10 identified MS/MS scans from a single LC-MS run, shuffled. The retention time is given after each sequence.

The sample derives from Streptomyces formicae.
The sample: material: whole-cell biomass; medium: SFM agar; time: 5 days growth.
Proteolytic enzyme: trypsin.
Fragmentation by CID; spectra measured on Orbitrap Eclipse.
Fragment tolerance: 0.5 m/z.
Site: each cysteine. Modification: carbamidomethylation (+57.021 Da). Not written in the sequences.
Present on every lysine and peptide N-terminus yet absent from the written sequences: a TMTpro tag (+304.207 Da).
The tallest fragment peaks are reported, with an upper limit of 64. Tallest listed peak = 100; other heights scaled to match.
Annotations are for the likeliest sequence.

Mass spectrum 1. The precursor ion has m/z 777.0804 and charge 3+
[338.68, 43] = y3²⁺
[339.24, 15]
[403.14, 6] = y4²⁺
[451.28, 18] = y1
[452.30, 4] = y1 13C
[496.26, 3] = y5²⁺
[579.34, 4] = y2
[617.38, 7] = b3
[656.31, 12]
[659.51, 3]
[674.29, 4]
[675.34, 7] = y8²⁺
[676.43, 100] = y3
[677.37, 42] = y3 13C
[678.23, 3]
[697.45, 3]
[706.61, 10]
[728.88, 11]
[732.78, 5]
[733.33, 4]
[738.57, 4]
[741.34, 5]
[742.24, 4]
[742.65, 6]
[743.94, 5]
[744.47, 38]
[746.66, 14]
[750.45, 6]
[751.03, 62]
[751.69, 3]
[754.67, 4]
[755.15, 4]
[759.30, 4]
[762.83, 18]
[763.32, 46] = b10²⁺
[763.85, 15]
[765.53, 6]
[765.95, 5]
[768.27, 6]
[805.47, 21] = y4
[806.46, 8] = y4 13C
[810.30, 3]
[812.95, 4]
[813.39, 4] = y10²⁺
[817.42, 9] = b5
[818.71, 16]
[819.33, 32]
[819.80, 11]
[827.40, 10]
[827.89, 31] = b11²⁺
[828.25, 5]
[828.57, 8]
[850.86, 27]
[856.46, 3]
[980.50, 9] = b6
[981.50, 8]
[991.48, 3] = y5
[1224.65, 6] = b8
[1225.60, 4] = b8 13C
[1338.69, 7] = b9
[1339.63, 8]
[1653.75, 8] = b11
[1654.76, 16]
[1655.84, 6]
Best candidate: AQLSLYDENWEPQK 0.99
Recorded at 78.6 min

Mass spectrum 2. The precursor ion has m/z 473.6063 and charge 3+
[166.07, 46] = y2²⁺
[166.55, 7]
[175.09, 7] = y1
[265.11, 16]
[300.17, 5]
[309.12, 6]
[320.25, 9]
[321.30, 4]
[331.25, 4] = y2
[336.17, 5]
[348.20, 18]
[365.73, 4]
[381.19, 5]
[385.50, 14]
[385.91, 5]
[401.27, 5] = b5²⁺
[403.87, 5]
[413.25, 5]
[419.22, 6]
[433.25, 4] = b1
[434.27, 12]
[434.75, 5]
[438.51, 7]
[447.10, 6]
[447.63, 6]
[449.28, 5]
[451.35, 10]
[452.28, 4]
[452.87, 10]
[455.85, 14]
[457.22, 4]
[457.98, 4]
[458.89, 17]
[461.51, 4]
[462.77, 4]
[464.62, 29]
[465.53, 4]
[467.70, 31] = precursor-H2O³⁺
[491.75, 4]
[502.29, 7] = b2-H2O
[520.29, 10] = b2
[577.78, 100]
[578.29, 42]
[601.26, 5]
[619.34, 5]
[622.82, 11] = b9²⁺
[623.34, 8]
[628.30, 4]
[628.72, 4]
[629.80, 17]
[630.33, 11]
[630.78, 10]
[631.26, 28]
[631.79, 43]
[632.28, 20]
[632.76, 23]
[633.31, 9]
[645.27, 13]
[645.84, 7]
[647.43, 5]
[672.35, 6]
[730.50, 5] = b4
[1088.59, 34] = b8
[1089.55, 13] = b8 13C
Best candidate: QSPLAATDRR 0.98
Recorded at 41.0 min

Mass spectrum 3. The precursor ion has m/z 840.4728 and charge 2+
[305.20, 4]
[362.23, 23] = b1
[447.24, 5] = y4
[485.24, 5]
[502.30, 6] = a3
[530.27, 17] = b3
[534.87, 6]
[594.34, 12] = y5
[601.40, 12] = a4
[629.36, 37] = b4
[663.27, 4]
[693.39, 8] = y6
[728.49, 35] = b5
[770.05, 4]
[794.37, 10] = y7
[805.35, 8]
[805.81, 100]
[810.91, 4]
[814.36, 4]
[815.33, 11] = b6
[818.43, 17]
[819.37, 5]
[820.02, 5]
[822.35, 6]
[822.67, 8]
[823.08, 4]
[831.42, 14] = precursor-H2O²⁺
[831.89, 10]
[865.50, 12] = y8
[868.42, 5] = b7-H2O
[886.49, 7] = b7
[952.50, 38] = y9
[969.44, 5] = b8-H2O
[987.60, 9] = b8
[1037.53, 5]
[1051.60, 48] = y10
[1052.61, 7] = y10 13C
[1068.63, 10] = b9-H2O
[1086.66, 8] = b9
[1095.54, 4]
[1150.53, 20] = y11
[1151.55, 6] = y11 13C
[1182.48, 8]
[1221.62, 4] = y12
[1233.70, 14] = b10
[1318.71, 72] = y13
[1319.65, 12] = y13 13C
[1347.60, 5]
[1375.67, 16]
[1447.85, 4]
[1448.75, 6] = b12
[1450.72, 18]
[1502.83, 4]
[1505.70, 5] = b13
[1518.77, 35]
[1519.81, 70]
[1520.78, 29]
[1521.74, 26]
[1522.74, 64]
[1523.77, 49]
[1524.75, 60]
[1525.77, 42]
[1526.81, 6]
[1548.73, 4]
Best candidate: GPAVVSATVFNTGR 0.99
Recorded at 71.7 min

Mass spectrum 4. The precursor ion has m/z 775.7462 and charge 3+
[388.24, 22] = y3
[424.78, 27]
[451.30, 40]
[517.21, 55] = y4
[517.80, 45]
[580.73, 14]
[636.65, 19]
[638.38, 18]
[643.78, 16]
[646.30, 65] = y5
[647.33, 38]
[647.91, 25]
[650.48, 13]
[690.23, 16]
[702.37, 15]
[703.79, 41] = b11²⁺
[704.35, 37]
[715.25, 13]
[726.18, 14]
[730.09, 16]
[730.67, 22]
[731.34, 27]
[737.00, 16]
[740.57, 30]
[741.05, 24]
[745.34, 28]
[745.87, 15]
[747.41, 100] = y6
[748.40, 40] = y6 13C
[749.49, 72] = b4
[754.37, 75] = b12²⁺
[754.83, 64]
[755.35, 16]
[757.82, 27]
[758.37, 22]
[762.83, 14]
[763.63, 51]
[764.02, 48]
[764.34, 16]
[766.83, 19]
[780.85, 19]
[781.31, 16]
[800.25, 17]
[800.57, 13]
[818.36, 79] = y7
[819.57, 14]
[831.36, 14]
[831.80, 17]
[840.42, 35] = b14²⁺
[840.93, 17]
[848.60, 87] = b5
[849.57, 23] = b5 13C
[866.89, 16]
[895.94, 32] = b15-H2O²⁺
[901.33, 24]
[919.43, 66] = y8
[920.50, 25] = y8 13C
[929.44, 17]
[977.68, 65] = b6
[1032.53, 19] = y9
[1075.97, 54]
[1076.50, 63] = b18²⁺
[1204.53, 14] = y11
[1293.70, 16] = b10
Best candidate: FALLVEGSGDLTATEENVR 0.99
Recorded at 93.0 min

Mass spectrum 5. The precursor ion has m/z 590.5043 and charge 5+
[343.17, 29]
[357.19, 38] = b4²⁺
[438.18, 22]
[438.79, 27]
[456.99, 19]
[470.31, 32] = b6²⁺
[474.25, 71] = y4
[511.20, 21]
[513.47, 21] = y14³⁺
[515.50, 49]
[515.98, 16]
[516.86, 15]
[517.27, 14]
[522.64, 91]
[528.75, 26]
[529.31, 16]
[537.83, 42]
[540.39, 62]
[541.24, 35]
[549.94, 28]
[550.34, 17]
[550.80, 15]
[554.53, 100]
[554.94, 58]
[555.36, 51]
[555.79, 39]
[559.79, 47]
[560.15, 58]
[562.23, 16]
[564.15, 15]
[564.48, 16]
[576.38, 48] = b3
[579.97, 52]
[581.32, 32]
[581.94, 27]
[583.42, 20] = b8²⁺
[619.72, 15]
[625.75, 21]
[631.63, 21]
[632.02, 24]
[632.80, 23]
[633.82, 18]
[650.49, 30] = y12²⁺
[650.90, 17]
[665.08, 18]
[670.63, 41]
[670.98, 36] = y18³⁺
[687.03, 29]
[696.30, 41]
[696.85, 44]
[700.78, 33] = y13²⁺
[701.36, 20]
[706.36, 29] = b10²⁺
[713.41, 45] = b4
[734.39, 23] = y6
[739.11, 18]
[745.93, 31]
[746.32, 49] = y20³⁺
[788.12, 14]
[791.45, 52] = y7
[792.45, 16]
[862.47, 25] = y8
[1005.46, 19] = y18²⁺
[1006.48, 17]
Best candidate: LTGHPEPEVFHTNEGHAGFLGLER 0.99
Recorded at 69.4 min

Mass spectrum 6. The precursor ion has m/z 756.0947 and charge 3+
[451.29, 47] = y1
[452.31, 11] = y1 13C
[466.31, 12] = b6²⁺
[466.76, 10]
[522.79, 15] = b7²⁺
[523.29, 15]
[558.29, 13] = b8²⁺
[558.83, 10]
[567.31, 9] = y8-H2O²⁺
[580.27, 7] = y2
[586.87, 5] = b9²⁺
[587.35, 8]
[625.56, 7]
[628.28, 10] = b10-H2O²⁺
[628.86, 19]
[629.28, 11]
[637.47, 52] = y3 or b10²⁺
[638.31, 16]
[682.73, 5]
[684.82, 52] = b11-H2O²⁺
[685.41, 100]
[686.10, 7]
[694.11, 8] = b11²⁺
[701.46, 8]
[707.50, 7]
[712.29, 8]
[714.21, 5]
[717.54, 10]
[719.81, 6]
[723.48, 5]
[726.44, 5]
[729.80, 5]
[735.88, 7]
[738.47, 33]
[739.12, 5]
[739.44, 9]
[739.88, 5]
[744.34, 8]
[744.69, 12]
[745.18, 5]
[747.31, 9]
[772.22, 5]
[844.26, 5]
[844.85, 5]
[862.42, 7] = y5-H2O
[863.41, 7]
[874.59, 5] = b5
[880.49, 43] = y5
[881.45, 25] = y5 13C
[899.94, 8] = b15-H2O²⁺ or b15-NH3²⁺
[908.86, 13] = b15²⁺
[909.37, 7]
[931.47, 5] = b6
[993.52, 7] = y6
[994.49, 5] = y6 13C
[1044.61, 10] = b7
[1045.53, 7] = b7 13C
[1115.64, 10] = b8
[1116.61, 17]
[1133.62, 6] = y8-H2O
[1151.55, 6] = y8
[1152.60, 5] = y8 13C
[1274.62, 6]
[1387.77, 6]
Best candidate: WAALQGLAGTIQDGEK 0.99
Recorded at 93.4 min

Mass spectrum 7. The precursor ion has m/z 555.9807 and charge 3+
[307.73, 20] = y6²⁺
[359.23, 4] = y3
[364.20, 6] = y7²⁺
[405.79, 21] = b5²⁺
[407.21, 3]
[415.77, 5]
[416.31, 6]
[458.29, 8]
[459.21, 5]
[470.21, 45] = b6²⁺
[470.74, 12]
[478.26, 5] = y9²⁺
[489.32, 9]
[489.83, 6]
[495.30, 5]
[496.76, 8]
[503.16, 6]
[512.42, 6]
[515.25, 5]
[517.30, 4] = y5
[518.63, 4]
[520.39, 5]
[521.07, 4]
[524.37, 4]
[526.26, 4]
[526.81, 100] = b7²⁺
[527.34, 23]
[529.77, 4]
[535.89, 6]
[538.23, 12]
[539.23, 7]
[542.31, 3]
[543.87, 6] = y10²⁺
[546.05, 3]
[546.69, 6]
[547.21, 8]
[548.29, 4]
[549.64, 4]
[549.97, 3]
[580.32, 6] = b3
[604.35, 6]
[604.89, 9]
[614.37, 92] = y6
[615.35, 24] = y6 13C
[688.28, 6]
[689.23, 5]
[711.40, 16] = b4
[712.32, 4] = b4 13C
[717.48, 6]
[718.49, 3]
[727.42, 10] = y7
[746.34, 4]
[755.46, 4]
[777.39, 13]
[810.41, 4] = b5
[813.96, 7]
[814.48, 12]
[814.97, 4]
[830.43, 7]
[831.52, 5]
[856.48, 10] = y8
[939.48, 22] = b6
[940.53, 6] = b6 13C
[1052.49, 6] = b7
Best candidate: FGAMVEIPSAALR 0.99
Recorded at 89.6 min

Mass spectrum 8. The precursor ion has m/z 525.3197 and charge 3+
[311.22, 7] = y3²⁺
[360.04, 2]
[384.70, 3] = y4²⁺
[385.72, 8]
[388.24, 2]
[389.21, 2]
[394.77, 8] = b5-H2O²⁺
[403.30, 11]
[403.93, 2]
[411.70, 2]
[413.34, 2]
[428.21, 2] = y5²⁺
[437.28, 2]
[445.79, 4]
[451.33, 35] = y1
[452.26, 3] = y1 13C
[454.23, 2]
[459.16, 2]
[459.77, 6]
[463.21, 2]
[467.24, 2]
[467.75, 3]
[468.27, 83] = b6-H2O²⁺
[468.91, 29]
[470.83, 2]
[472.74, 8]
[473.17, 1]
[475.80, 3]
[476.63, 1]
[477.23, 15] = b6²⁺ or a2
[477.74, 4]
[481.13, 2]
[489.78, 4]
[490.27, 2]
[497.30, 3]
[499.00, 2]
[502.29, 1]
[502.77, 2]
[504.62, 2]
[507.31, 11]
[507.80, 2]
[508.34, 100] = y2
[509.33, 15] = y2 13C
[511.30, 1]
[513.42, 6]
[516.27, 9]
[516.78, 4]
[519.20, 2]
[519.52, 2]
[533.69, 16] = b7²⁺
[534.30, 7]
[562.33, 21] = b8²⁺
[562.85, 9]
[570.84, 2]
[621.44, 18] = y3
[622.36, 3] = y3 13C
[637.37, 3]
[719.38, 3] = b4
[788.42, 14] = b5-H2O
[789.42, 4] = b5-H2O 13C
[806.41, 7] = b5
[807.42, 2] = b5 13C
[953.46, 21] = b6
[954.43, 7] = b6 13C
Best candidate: AELTSFIGK 0.98
Recorded at 81.1 min

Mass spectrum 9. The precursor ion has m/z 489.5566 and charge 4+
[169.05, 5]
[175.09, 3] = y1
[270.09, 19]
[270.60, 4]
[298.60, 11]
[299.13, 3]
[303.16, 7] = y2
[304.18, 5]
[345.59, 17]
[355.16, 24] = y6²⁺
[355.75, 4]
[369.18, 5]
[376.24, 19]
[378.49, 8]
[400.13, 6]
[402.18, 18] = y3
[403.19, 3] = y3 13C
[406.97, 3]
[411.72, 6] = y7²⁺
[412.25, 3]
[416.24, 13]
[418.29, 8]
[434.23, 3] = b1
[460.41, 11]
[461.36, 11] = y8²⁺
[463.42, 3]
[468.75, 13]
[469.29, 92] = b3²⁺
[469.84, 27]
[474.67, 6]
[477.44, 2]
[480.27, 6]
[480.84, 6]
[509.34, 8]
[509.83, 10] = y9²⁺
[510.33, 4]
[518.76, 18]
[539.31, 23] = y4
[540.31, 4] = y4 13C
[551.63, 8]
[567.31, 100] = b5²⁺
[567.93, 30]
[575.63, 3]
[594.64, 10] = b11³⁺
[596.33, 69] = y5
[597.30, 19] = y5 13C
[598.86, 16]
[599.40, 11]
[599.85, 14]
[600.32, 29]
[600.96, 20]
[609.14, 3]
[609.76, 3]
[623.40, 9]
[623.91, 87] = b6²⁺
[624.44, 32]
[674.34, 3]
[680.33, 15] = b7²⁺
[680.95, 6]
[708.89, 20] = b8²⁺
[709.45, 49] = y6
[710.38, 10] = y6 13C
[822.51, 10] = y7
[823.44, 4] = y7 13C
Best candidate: EAKPVILGHVQR 0.99
Recorded at 55.4 min

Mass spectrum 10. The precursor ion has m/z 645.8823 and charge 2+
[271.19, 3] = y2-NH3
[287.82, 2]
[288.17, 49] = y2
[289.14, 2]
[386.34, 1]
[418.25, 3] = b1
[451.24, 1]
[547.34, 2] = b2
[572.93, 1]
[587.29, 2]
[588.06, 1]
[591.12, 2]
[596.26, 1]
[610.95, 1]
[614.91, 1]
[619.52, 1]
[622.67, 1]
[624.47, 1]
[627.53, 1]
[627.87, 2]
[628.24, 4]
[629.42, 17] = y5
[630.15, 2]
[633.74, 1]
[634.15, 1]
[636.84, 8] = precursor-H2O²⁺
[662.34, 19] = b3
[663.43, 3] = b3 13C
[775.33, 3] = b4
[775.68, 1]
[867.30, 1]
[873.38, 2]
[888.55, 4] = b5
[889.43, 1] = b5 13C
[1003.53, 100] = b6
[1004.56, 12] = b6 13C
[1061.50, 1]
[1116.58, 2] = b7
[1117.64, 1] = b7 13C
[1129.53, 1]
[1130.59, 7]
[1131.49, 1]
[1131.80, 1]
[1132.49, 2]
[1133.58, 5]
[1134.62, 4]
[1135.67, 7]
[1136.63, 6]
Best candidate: LEDLIDLR 0.99
Recorded at 91.3 min